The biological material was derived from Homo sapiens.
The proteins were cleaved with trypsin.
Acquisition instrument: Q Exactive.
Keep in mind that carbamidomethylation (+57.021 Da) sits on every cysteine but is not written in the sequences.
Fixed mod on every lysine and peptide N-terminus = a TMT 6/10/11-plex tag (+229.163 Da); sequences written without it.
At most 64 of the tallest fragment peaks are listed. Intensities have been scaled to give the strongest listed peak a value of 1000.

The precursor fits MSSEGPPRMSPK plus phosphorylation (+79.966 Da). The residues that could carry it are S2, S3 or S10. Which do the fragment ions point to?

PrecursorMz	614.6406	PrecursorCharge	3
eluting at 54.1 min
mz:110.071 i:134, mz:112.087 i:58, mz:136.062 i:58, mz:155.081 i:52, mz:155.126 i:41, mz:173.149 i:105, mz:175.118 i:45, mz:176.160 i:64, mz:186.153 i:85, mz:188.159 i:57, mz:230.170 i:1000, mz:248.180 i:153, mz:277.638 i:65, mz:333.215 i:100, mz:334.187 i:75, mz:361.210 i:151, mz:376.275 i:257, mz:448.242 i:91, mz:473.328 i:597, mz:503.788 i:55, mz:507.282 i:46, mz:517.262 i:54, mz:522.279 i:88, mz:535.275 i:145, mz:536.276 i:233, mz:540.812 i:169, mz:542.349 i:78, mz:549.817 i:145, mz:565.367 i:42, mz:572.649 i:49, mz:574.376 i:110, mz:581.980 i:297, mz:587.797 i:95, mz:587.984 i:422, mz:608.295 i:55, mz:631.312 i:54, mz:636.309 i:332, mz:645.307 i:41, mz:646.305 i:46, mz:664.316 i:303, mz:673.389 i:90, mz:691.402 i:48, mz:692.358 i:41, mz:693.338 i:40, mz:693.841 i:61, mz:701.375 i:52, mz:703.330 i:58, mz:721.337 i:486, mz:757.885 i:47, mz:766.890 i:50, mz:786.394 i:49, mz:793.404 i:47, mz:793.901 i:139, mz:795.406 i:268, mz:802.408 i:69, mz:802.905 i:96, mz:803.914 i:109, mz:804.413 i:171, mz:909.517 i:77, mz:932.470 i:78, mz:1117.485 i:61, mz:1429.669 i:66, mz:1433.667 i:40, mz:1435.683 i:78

It sits on S10: MSSEGPPRMS[Phospho]PK. S10 fits b8^2 at 536.276, b4 at 664.316 and b5 at 721.337; the alternative, S3, fails to. The site that agrees with b8^2 at 536.276, b4 at 664.316 and b5 at 721.337 is S10 and not S2.

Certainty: very high
Peak identities:
112.087 immonium R-17
155.081 GP internal
230.170 tag ion
333.215 a1
361.210 b1
376.275 y1
448.242 b2
473.328 y2
507.282 a3
517.262 b3-18
535.275 b3
536.276 b8^2
540.812 y8-98^2
542.349 y3-98
581.980 p-98^3
636.309 b10-98^2
646.305 b4-18
664.316 b4
673.389 y4-98
692.358 y11-98^2
693.338 a5
703.330 b5-18
721.337 b5